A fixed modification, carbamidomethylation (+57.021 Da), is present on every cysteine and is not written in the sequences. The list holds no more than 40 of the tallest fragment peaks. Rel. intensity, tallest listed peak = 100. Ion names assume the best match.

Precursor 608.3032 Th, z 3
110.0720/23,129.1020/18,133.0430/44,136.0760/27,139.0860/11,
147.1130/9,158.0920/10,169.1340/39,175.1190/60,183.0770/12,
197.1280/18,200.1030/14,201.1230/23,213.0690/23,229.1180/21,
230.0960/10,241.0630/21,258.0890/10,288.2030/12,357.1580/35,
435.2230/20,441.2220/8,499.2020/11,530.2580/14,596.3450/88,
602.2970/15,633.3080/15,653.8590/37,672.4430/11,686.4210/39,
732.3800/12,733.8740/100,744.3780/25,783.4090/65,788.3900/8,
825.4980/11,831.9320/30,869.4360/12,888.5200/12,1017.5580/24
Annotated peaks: 133.04 = a1; 136.08 = immonium Y; 158.09 = y1-NH3; 169.13 = PV-CO internal; 175.12 = y1; 197.13 = PV internal; 230.10 = a2; 258.09 = b2; 357.16 = b3; 596.35 = y10++; 602.30 = parent-H2O+++; 653.86 = y11++; 686.42 = y6; 733.87 = y12++; 783.41 = y13++; 825.50 = y7-NH3; 831.93 = y14++
What it could be:
- CPVCDSYVRPTTLVR (99%)
Organism: Neurospora crassa
Residues whose order the peaks leave open: S6-R9, P10-V14

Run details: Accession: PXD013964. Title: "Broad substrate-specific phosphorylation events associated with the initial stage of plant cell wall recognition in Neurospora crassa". Biological source: Neurospora crassa. The digest was prepared with trypsin. MS instrument: Q Exactive.